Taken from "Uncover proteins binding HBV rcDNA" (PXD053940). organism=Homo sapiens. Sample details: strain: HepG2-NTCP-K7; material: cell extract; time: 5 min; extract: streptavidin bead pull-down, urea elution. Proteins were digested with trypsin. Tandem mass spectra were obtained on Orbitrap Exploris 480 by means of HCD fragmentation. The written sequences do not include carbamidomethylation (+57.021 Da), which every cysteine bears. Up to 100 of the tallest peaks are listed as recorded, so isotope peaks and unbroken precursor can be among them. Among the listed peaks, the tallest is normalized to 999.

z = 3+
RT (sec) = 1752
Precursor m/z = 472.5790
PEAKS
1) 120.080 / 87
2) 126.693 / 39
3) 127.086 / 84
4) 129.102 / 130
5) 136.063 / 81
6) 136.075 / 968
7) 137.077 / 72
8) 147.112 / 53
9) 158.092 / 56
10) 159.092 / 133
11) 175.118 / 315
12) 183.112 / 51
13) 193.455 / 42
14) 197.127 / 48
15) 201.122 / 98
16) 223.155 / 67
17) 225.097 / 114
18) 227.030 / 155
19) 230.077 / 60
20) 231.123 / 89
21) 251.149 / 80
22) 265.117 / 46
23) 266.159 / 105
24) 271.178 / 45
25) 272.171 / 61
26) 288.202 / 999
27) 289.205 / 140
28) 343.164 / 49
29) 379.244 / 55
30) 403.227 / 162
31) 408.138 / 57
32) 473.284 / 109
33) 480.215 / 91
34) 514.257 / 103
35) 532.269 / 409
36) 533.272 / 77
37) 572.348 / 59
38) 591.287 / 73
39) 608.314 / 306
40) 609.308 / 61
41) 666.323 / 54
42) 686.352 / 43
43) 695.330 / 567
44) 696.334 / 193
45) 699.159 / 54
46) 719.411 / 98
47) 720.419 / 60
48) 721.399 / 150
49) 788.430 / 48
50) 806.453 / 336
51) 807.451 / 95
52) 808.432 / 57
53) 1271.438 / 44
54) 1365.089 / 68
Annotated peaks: y1 175.118; y2 288.202; y3 403.227; y4 532.269; y5 695.330; b2 266.159; b3 379.244; b5 608.314; b6 721.399; y1-NH3 158.092; y2-NH3 271.178; y4-H2O 514.257; b5-NH3 591.287; int HI-CO 223.155; int ND 230.077; int HI 251.149; int YED 408.138; int HIND 480.215; Y immonium 136.075; Y immonium iso1 137.077; y2 iso1 289.205; y4 iso1 533.272; y5 iso1 696.334
Likeliest peptide: KHINDLYEDLR, probability 0.99
Mass error: -3.7 ppm
Backbone bonds with an ion: 8 of 10
Species: Homo sapiens